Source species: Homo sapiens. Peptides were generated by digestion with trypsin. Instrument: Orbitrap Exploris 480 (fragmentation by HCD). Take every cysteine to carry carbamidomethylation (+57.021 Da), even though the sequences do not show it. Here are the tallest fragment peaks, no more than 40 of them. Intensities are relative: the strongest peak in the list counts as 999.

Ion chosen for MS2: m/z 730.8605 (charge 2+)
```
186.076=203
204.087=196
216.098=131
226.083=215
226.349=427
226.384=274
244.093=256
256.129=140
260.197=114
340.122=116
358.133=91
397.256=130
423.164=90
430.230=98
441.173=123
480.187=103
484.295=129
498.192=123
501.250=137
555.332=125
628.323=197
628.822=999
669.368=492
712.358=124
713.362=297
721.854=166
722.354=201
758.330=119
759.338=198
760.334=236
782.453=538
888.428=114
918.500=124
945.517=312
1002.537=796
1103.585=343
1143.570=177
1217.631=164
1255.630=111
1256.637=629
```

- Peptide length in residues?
  Residues: 13.

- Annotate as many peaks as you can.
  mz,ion
216.098,a2
226.083,b2-H2O
244.093,b2
260.197,y2
340.122,b3-H2O
358.133,b3
397.256,y3
441.173,b4-H2O
498.192,b5-H2O
669.368,y6
721.854,precursor-H2O++
722.354,precursor-NH3++
782.453,y7
945.517,y8
1002.537,y9
1103.585,y10
1217.631,y11

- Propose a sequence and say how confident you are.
  * ENNTGYINASHIK [0.99]

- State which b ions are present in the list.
  b2 and b3.